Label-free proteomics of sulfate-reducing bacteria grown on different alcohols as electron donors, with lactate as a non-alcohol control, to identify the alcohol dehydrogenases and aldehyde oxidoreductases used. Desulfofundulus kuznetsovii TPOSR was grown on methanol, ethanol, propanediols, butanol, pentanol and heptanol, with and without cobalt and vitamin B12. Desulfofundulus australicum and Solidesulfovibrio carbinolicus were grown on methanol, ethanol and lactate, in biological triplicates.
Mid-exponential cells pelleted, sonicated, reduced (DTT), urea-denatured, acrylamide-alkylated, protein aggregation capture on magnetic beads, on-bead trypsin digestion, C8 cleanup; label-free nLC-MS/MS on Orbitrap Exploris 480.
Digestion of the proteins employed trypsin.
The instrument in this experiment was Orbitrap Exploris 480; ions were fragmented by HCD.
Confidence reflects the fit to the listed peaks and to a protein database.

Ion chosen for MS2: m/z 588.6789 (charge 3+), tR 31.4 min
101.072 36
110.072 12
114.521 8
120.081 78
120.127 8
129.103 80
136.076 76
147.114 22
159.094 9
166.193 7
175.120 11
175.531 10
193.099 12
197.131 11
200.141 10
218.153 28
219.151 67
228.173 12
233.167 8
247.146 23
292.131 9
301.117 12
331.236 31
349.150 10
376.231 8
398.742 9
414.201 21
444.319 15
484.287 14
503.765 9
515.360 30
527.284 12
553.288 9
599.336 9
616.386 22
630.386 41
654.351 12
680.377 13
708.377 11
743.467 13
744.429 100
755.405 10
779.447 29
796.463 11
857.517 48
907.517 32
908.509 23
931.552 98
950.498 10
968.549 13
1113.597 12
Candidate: VKIFAGYQINDALLAK, probability 99%
Modified residues: none
Calculated monoisotopic mass: 1762.9982 Da
Precursor mass error: +9.5 ppm
Share of listed intensity explained: 62%
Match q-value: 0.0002
Protein: Ornithine carbamoyltransferase (argF, A0A4P6HMU3)
Location: 233-248
Stretches of unproven order: V1-K2, I3-G6
Fragment annotation:
101.072 36 imm(Q)
110.072 12 unknown
114.521 8 unknown
120.081 78 imm(F)
120.127 8 unknown
129.103 80 y1-H2O
136.076 76 imm(Y)
147.114 22 y1
159.094 9 unknown
166.193 7 unknown
175.120 11 unknown
175.531 10 unknown
193.099 12 unknown
197.131 11 unknown
200.141 10 y2-H2O
218.153 28 y2
219.151 67 unknown
228.173 12 b2
233.167 8 unknown
247.146 23 unknown
292.131 9 internal-YQ
301.117 12 internal-NDA
331.236 31 y3
349.150 10 unknown
376.231 8 unknown
398.742 9 unknown
414.201 21 internal-INDA
444.319 15 y4
484.287 14 y9-H2O^2
503.765 9 unknown
515.360 30 y5
527.284 12 unknown
553.288 9 unknown
599.336 9 unknown
616.386 22 b6
630.386 41 y6
654.351 12 unknown
680.377 13 unknown
708.377 11 unknown
743.467 13 unknown
744.429 100 y7
755.405 10 unknown
779.447 29 b7
796.463 11 unknown
857.517 48 y8
907.517 32 b8
908.509 23 unknown
931.552 98 unknown
950.498 10 unknown
968.549 13 y9-NH3
1113.597 12 unknown